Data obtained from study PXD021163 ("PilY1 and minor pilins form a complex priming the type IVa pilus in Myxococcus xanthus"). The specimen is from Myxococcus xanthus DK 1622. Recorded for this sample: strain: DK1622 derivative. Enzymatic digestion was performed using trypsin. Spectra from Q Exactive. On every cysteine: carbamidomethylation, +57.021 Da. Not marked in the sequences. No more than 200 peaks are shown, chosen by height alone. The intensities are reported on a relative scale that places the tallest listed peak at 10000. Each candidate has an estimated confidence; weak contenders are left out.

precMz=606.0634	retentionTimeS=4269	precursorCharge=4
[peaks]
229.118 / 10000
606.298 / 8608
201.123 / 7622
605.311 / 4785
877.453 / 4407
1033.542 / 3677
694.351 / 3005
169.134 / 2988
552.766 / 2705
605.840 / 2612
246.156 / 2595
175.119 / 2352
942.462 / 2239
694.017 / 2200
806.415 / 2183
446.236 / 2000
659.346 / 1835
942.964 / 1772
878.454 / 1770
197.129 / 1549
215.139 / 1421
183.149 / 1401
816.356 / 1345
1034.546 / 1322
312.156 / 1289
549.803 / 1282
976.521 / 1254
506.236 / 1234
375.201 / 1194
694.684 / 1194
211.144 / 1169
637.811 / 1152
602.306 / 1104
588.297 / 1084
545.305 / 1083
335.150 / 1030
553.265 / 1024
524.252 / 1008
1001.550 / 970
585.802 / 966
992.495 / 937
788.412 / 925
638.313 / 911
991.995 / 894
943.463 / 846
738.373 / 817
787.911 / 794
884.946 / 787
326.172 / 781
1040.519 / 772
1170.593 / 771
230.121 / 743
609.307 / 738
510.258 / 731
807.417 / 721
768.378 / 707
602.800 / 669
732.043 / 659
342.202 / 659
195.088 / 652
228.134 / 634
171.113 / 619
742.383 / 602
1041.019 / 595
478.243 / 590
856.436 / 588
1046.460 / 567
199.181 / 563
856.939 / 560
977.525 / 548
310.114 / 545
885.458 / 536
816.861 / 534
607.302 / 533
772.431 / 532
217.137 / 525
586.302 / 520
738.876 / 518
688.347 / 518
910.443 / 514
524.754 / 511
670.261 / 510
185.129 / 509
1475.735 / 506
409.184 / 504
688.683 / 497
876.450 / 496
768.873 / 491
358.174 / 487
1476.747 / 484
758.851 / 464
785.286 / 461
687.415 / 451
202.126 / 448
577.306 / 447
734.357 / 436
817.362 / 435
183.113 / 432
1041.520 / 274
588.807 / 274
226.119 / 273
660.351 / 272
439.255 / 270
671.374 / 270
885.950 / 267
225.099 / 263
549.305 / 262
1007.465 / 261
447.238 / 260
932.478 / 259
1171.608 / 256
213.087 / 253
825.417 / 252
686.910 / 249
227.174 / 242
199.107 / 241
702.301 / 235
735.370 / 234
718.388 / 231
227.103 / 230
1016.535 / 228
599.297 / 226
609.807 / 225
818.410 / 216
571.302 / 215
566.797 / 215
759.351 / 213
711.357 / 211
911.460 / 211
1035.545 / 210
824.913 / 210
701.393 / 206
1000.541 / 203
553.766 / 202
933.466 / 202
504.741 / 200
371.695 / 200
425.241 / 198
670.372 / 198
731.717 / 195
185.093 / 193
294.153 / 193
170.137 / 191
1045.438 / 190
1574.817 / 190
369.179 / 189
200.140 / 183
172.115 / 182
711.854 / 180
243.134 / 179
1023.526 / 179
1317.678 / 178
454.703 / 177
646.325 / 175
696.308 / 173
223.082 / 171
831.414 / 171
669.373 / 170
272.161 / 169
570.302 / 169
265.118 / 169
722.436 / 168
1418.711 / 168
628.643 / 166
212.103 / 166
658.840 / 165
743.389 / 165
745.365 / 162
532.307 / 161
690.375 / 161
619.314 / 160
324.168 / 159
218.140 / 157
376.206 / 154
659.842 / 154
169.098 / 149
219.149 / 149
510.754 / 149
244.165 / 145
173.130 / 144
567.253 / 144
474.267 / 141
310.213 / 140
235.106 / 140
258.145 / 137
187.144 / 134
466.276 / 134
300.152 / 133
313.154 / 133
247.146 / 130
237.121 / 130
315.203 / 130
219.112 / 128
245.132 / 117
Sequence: VELPVDGHVGTFHGVAFNVAEAR
How sure: high, 99%
PTMs: none
Formula: C109H165N31O32
Theoretical neutral mass: 2420.2237 Da
Share of listed intensity explained: 60%
Bonds covered: 21 of 22
Observed mass: 2420.224 Da
Order not fixed by the main ion series: V1-E2
Assigned peaks: 175.119 = y1+; 246.156 = y2+; 375.201 = y3+; 446.236 = y4+; 545.305 = y5+; 659.346 = y6+; 806.415 = y7+; 877.453 = y8+; 976.521 = y9+; 1033.542 = y10+; 1170.593 = y11+; 585.802 = y11++; 1317.678 = y12+; 1418.711 = y13+; 1475.735 = y14+; 738.373 = y14++; 1574.817 = y15+; 787.911 = y15++; 856.436 = y16++; 884.946 = y17++; 942.462 = y18++; 628.643 = y18+++; 991.995 = y19++; 1040.519 = y20++; 694.017 = y20+++; 731.717 = y21+++; 229.118 = b2+; 342.202 = b3+; 439.255 = b4+; 588.297 = b17+++; 358.174 = y3-NH3+; 788.412 = y7-H2O+; 201.123 = a2+; 169.134 = PV-CO internal; 171.113 = VA internal; 183.149 = LP-CO internal; 195.088 = GH internal; 197.129 = PV internal; 211.144 = LP internal; 215.139 = EL-CO internal; 219.112 = AF internal; 228.134 = GVA internal; 243.134 = EL internal; 258.145 = VGT internal; 294.153 = GHV internal; 310.114 = DGH internal; 310.213 = LPV internal; 312.156 = PVD internal; 369.179 = PVDG internal; 409.184 = VDGH internal; 425.241 = LPVD internal; 506.236 = PVDGH internal; 170.137 = PV-CO internal isotope; 172.115 = VA internal isotope; 202.126 = a2+ isotope; 230.121 = b2+ isotope; 376.206 = y3+ isotope; 447.238 = y4+ isotope; 586.302 = y11++ isotope; 660.351 = y6+ isotope; 694.351 = y20+++ isotope; 694.684 = y20+++ 2nd isotope; 738.876 = y14++ isotope; 807.417 = y7+ isotope; 856.939 = y16++ isotope; 878.454 = y8+ isotope; 942.964 = y18++ isotope; 943.463 = y18++ 2nd isotope; 977.525 = y9+ isotope; 992.495 = y19++ isotope; 1034.546 = y10+ isotope; 1035.545 = y10+ 2nd isotope; 1041.019 = y20++ isotope; 1041.520 = y20++ 2nd isotope; 1476.747 = y14+ isotope